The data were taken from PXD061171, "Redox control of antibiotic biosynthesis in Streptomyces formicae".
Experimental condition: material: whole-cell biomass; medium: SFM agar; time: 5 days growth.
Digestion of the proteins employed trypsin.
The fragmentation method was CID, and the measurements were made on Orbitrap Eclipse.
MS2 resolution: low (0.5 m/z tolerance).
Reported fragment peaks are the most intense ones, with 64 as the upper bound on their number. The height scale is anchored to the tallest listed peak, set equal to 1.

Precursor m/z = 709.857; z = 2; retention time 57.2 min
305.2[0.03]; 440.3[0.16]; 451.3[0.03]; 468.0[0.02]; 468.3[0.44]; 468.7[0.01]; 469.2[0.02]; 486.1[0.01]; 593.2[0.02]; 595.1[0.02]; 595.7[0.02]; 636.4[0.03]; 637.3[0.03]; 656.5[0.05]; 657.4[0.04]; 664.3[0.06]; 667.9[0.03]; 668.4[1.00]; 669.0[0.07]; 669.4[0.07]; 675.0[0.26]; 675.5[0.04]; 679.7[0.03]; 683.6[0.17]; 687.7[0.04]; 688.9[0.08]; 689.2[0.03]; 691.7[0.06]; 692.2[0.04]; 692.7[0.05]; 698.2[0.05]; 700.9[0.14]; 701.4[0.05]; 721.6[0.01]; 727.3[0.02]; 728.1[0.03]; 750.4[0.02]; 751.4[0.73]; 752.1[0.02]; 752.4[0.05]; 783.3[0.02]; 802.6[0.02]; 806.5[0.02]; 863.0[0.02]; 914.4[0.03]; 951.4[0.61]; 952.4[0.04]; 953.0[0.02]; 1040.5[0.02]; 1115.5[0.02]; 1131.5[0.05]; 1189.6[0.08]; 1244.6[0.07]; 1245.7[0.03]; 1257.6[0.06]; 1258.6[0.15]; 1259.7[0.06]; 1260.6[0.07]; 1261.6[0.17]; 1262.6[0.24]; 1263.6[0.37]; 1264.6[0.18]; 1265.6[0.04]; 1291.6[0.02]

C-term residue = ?
Arginine [R].

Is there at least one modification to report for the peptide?
Yes, it is modified: a TMTpro tag on the N-terminus and carbamidomethylation on C7.

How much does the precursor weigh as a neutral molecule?
1417.699 Da. Working: subtract the proton mass 1.00728 from the m/z, then multiply by 2.

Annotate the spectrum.
668.4 y5, 951.4 y8 +PAD, 468.3 b1 +(tmtpro)-Y, 636.4 b3 +PA, 751.4 b4 +D, 914.4 b5 +Y, 1131.5 b7 +GC(cam), 1244.6 b8 +I, 440.3 a1, 700.9 precursor-H2O(2+), 952.4 y8 iso1, 1245.7 b8 iso1

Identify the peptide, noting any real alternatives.
(tmtpro)-YPADYGC(cam)IR [0.99]

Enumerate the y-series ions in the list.
y5 and y8.